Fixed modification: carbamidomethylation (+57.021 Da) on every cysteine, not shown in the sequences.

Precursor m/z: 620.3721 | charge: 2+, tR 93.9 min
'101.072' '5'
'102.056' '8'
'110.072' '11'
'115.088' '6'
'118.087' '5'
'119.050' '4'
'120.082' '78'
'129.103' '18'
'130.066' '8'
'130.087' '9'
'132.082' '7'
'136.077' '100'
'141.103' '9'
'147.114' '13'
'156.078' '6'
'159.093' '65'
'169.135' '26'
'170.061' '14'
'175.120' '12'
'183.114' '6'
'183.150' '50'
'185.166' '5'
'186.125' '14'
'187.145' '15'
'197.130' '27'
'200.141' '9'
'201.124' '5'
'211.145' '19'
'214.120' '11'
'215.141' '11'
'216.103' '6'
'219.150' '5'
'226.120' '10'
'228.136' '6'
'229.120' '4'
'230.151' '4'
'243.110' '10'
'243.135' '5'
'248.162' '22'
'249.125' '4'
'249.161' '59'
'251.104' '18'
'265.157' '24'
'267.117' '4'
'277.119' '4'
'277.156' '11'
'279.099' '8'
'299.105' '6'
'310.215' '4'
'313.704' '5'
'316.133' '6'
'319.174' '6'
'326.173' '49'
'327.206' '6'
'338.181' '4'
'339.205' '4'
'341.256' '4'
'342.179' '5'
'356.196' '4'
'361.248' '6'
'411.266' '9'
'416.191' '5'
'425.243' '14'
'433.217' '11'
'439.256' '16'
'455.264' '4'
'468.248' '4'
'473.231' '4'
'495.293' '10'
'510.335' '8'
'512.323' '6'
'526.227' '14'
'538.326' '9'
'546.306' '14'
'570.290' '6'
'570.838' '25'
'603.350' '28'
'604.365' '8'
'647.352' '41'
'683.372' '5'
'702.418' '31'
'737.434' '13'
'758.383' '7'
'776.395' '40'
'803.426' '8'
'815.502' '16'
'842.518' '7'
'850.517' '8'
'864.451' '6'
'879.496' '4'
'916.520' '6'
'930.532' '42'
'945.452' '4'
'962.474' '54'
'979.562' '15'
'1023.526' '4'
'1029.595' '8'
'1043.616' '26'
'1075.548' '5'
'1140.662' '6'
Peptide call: VPLDIVGNAITK
Probability: 0.99
Modifications: none
Formula: C56H98N14O17
Calculated monoisotopic mass: 1238.7234 Da
Mass error: +5.0 ppm
Share of listed intensity explained: 29%
Backbone bonds with an ion: 9 of 11
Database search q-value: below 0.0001
Protein match: AB hydrolase-1 domain-containing protein (CAALFM_C110690WA, Q59WE9)
Observed mass: 1238.730 Da
Interpreted peaks:
- internal-PLD, 326.173
- y9, 930.532
- y7, 702.418
- y6, 603.350
- b2, 197.130
- a2, 169.135
- y10, 1043.616
- y11^2+, 570.838
- y2, 248.162
- y1-18, 129.103
- y8, 815.502
- internal-PLDI, 439.256
- b4, 425.243
- y1, 147.114
- internal-GNA, 243.110
- b5, 538.326
- y1-17, 130.087
- a5, 510.335
- y3, 361.248
- y11, 1140.662
- internal-VGNA, 342.179
- y2-18, 230.151
- b9, 879.496
- b3, 310.215
- internal-GNAI, 356.196
Likely interfering peptide: YLWETLNSGR (2+, m/z 619.82): y1 175.120, b2 277.156, y3 319.174, y4 433.217, y5 546.306, y6 647.352, y7 776.395, y8 962.474

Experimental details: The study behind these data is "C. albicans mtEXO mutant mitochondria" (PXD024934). Sample species: Candida albicans. Conditions of this sample: material: isolated mitochondria; extract: FASP trypsin digest. Digestion of the proteins employed trypsin. The peptide ions were fragmented by HCD; the mass spectrometer was LTQ Orbitrap Elite.